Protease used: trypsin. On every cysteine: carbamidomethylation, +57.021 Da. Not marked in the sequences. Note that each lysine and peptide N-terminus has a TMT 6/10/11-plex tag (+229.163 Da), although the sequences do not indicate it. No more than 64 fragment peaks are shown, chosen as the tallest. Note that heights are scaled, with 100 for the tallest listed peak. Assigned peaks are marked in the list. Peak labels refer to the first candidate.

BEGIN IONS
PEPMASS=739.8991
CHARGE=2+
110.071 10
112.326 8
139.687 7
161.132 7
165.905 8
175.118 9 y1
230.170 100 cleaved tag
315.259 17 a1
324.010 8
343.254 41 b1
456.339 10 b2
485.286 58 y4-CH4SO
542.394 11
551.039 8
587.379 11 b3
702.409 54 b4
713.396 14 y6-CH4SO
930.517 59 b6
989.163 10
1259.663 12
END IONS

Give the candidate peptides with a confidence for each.
1) LLMDLDINM[+15.9949]R [0.99]

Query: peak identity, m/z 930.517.
m/z 930.517 is labelled b6, which refers to the first 6 residues (LLMDLD), charge 1+.